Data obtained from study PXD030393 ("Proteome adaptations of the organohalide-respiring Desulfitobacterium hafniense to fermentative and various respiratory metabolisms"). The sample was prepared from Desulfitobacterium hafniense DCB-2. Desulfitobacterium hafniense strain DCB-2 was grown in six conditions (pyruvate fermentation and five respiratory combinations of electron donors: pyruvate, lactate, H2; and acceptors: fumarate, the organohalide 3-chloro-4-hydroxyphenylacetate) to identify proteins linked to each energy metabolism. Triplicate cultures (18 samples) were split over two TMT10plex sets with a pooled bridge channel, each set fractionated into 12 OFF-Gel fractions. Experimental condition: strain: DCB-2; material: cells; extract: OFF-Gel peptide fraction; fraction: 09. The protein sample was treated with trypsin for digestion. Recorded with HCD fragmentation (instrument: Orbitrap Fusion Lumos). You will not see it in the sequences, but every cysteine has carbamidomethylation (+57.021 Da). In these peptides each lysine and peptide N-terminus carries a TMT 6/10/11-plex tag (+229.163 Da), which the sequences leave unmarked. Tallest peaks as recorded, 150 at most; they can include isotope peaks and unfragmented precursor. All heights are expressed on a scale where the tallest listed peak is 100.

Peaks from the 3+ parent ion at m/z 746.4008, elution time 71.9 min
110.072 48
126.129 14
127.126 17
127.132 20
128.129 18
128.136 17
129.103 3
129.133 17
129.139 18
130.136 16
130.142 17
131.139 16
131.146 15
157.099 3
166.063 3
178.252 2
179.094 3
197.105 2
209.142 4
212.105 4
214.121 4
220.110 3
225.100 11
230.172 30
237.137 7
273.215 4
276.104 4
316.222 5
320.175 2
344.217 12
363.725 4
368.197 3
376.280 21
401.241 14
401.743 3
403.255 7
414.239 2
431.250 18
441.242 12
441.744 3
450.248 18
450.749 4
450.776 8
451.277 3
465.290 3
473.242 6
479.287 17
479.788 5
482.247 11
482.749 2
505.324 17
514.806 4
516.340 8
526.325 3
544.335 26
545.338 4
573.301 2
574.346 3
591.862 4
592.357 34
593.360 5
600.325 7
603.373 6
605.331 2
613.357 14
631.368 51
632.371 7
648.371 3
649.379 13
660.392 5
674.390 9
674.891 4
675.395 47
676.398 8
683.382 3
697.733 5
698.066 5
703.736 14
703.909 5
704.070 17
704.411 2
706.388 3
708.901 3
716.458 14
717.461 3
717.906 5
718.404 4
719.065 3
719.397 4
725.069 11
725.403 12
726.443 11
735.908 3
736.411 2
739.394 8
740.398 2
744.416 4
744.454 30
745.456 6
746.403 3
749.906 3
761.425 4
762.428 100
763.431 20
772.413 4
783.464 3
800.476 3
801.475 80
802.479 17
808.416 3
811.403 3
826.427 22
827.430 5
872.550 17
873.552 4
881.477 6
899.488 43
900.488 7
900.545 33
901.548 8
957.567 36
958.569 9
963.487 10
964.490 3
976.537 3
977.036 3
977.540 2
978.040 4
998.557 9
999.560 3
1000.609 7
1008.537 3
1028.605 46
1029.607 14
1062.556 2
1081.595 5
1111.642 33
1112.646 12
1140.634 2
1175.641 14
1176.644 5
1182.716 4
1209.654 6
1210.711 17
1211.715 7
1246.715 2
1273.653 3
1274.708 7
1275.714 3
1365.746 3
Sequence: NSLSIGVGAM(ox)VHSM(ox)SEK
Confidence: 0.99
Formula: C88[13C]8H163N23[15N]2O31S2
Calculated mass: 2236.1597 Da
Explained intensity: 83%
Cleavages seen: 16 of 16
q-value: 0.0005
Protein: Electron-transferring-flavoprotein dehydrogenase (Dhaf_2774, B8FX79)
Position in protein: 231-247
Precursor neutral mass: 2236.181 Da
Order taken from the database: none
What each peak is:
110.072	immonium H
126.129	reporter
127.126	reporter
127.132	reporter
128.129	reporter
128.136	reporter
129.103	GV-28 internal
129.133	reporter
129.139	reporter
130.136	reporter
130.142	reporter
131.139	reporter
131.146	reporter
157.099	GV internal
197.105	HS-28 internal
209.142	VH-28 internal
214.121	GVG internal
225.100	HS internal
230.172	cleaved tag
237.137	VH internal
276.104	GAM(ox) internal
316.222	a1
344.217	b1
376.280	y1
401.241	SLSI internal
403.255	a2
431.250	b2
450.248	y6-64^2+
450.749	y6-64^2+ 13C
473.242	y6-18^2+
482.247	y6^2+
482.749	y6^2+ 13C
505.324	y2
516.340	a3
526.325	b3-18
544.335	b3
545.338	b3 13C
574.346	y3-18
592.357	y3
593.360	y3 13C
603.373	a4
613.357	b4-18
631.368	b4
632.371	b4 13C
675.395	y4-64
676.398	y4-64 13C
706.388	b12^2+
716.458	a5
717.461	a5 13C
725.069	parent-64^3+
725.403	parent-64^3+ 13C
726.443	b5-18
739.394	y4
740.398	y4 13C
744.454	b5
745.456	b5 13C
746.403	parent^3+
749.906	b13^2+
762.428	y5-64
763.431	y5-64 13C
783.464	b6-18
801.475	b6
802.479	b6 13C
808.416	y5-18
826.427	y5
827.430	y5 13C
872.550	a7
873.552	a7 13C
899.488	y6-64
900.488	y6-64 13C
900.545	b7
901.548	b7 13C
957.567	b8
958.569	b8 13C
963.487	y6
964.490	y6 13C
998.557	y7-64
999.560	y7-64 13C
1000.609	a9
1028.605	b9
1029.607	b9 13C
1062.556	y7
1111.642	b10-64
1112.646	b10-64 13C
1175.641	b10
1176.644	b10 13C
1210.711	b11-64
1211.715	b11-64 13C
1246.715	a11
1273.653	y10-64
1274.708	b11
1275.714	b11 13C